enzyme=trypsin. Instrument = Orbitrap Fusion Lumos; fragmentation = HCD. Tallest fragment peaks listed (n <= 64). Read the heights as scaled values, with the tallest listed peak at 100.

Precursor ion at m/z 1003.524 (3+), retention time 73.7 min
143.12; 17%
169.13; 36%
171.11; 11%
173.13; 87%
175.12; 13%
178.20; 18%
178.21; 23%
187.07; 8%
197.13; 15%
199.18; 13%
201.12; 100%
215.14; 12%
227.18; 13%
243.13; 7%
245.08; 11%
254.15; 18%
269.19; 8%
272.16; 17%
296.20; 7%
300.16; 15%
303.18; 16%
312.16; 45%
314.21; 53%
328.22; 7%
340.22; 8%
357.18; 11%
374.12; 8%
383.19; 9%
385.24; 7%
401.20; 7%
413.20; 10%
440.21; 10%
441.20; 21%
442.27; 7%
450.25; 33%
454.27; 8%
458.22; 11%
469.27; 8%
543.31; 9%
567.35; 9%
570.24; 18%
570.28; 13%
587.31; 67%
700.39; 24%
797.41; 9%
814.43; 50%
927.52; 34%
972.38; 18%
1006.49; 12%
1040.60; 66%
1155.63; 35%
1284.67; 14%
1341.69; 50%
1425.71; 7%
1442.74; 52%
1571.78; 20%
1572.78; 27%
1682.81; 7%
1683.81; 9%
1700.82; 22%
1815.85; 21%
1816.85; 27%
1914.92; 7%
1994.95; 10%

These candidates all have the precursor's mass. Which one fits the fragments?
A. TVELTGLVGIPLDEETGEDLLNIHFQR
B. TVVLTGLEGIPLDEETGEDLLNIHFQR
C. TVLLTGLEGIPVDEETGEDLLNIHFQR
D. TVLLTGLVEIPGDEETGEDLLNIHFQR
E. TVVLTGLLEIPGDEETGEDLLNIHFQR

C

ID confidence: very strong, 99%
Assignments: int. GL-CO = 143.12; int. PV-CO = 169.13; int. GL = 171.11; a2 = 173.13; y1 = 175.12; int. EG = 187.07; int. PV = 197.13; int. LL-CO = 199.18; b2 = 201.12; int. LT = 215.14; int. LL = 227.18; int. LE = 243.13; int. DE = 245.08; int. LTG-H2O = 254.15; int. LTG = 272.16; b3-H2O = 296.20; int. GLE = 300.16; y2 = 303.18; int. PVD = 312.16; b3 = 314.21; int. LLT = 328.22; int. GLEG = 357.18; int. DEE = 374.12; int. LLTG = 385.24; int. TGLE = 401.20; int. PVDE = 441.20; y3 = 450.25; b6-H2O = 567.35; int. PVDEE = 570.24; y4-NH3 = 570.28; y4 = 587.31; y5 = 700.39; y6-NH3 = 797.41; y6 = 814.43; y7 = 927.52; y17(2+) = 1006.49; y8 = 1040.60; y9 = 1155.63; y10 = 1284.67; y11 = 1341.69; y12-NH3 = 1425.71; y12 = 1442.74; y13 = 1571.78; y13 13C = 1572.78; y14-H2O = 1682.81; y14-NH3 = 1683.81; y14 = 1700.82; y15 = 1815.85; y15 13C = 1816.85; y16 = 1914.92; y17-NH3 = 1994.95